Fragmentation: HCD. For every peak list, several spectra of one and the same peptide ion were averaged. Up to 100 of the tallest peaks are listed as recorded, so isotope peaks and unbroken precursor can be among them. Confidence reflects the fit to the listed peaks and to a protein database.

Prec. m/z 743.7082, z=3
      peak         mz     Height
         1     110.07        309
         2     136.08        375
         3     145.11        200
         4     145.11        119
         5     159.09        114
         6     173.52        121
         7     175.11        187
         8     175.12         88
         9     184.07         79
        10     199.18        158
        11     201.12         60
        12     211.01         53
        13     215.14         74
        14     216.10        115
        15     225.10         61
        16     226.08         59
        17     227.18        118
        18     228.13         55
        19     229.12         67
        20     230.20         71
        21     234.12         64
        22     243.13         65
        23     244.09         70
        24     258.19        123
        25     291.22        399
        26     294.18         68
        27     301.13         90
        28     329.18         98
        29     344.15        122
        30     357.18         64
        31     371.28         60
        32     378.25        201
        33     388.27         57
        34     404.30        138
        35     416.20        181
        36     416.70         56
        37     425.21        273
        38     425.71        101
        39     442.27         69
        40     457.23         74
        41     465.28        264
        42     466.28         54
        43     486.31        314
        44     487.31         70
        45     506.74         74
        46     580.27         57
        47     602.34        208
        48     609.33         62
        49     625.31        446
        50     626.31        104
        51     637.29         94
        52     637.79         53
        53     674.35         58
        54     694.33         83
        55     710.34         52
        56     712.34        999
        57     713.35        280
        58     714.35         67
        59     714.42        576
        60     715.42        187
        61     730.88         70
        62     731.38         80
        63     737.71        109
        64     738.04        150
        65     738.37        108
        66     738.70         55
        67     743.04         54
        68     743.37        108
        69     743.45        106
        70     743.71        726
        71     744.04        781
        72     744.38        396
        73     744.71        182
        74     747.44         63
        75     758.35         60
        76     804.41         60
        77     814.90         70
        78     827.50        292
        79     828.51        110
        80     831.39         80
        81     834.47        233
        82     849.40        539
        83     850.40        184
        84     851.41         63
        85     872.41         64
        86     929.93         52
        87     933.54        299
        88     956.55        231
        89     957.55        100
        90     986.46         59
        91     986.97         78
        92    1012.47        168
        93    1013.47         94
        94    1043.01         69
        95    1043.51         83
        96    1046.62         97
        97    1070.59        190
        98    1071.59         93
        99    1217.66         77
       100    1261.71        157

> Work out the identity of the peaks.
y1	291.22
y2	378.25
y3	465.28
y4	625.31
y5	712.34
y6	849.40
y6(2+)	425.21
y7	1012.47
y7(2+)	506.74
y8(2+)	580.27
y9(2+)	637.29
y11(2+)	758.35
y12(2+)	814.90
y13(2+)	872.41
y14(2+)	929.93
y15(2+)	986.46
b1	258.19
b2	371.28
b3	486.31
b5	714.42
b6	827.50
b7	956.55
b8	1070.59
b9	1217.66
y5-H2O	694.33
y6-H2O	831.39
y6-H2O(2+)	416.20
a1	230.20
parent-H2O(3+)	737.71
parent(3+)	743.71
LL-CO internal	199.18
LD-CO internal	201.12
LE-CO internal	215.14
EN-CO internal	216.10
HS internal	225.10
EN-H2O internal	226.08
LL internal	227.18
LD internal	229.12
LE internal	243.13
EN internal	244.09
YH internal	301.13
LDD internal	344.15
LEN internal	357.18
LDDL internal	457.23
immonium H	110.07
immonium Y	136.08
tag ion	145.11
y6-H2O(2+)+i	416.70
y6(2+)+i	425.71
y3+i	466.28
b3+i	487.31
y4+i	626.31
y9(2+)+i	637.79
y5+i	713.35
y5+2i	714.35
b5+i	715.42
parent-H2O(3+)+i	738.04
parent-H2O(3+)+2i	738.37
parent-H2O(3+)+3i	738.70
parent(3+)+i	744.04
parent(3+)+2i	744.38
parent(3+)+3i	744.71
b6+i	828.51
y6+i	850.40
y6+2i	851.41
b7+i	957.55
y15(2+)+i	986.97
y7+i	1013.47
b8+i	1071.59

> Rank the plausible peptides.
(+144.10)-LLDDLLENFYHSC(+57.02)SSK(+144.10) - 0.99